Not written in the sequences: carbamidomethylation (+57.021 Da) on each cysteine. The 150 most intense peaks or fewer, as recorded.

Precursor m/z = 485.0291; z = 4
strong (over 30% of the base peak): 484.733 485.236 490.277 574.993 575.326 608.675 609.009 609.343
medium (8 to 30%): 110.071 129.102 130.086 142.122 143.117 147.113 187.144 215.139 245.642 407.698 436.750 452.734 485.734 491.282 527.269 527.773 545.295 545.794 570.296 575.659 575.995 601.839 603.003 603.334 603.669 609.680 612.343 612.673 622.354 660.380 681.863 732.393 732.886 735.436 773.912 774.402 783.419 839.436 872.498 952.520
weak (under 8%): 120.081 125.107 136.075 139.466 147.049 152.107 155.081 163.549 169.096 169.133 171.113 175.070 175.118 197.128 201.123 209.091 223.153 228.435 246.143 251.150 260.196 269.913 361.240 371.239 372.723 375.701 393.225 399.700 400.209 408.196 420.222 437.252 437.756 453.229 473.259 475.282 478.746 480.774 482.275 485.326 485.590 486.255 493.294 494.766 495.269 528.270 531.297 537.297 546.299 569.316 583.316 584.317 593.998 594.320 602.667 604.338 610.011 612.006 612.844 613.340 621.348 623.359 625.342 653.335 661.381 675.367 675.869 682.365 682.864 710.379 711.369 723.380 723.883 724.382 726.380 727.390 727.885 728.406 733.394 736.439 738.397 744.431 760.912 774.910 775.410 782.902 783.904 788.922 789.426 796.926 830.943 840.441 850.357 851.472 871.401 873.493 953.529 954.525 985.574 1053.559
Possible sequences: {"LTLRPDQQLHIFNTLK": 0.99}
Modified residues: none
Monoisotopic mass: 1936.0894 Da
Precursor error: -1.1 ppm
Matched intensity: 51%
Bond coverage: 13 of 15
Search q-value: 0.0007
Taxon: Rattus norvegicus
Precursor neutral mass: 1936.087 Da
Residues whose order the peaks leave open: P5-D6
Interpreted peaks: 147.113 y1 | 260.196 y2 | 361.240 y3 | 475.282 y4 | 622.354 y5 | 735.436 y6 | 872.498 y7 | 436.750 y7++ | 985.574 y8 | 493.294 y8++ | 621.348 y10++ | 727.390 y12++ | 537.297 y13+++ | 574.993 y14+++ | 608.675 y15+++ | 215.139 b2 | 952.520 b8 | 601.839 b10++ | 788.922 b13++ | 129.102 y1-H2O | 130.086 y1-NH3 | 612.343 y10-H2O++ | 796.926 y13-NH3++ | 197.128 b2-H2O | 830.943 b14-NH3++ | 187.144 a2 | 480.774 precursor-NH3++++ | 223.153 LH-CO internal | 251.150 LH internal | 371.239 TLR internal | 485.236 DQQL internal | 110.071 immonium H | 120.081 immonium F | 437.252 y7++ M+1 | 437.756 y7++ M+2 | 575.326 y14+++ M+1 | 575.659 y14+++ M+2 | 575.995 y14+++ M+3 | 609.009 y15+++ M+1 | 609.343 y15+++ M+2 | 609.680 y15+++ M+3 | 612.844 y10-H2O++ M+1 | 623.359 y5 M+1 | 727.885 y12++ M+1 | 736.439 y6 M+1 | 953.529 b8 M+1 | 954.525 b8 M+2

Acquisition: Taxon: Rattus norvegicus. Experimental condition: material: decellularized polycaprolactone fiber reinforced biotube. Cleavage enzyme: trypsin. How were the spectra acquired? On Orbitrap Fusion, using HCD.